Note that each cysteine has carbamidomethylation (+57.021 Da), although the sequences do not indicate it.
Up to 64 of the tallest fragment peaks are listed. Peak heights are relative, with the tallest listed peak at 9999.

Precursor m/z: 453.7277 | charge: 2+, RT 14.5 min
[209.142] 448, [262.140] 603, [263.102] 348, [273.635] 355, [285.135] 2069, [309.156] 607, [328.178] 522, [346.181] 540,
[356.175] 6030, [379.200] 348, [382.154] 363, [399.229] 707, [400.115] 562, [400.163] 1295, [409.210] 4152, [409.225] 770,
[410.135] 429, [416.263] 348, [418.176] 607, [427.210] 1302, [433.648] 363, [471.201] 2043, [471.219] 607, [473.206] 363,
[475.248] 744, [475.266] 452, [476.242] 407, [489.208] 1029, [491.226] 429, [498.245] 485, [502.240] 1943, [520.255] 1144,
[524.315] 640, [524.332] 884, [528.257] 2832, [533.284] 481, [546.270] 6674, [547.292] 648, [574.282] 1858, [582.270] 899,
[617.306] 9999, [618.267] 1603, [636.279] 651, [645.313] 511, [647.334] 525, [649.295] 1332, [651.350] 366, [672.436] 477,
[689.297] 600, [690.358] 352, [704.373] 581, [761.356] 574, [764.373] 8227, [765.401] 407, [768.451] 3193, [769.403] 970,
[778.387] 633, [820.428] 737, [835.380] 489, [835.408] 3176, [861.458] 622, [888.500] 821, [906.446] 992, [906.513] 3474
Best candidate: AAFAHFDK - secure, 99%
Monoisotopic mass: 905.4396 Da; Explained intensity: 58%; Bonds covered: 6 of 7; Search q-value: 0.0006; Order not shown by the fragments: D7-K8
Fragment assignments: [(262.140, "y2"), (409.210, "y3"), (546.270, "y4"), (273.635, "y4²⁺"), (617.306, "y5"), (309.156, "y5²⁺"), (764.373, "y6"), (835.408, "y7"), (498.245, "b5"), (645.313, "b6"), (528.257, "y4-H2O"), (906.446, "p"), (263.102, "FD internal"), (285.135, "HF internal"), (356.175, "FAH internal"), (400.163, "HFD internal"), (427.210, "AFAH internal"), (471.201, "AHFD internal")]

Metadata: organism=Adineta vaga. Bdelloid rotifer Adineta vaga was exposed to X-ray radiation and its soluble proteome was compared with non-irradiated animals at several times after irradiation. The aim was to find proteins induced by ionizing radiation, such as a horizontally acquired DNA ligase. Experimental condition: material: whole animal soluble protein extract. Enzymatic digestion was performed using trypsin. The instrument in this experiment was timsTOF Pro.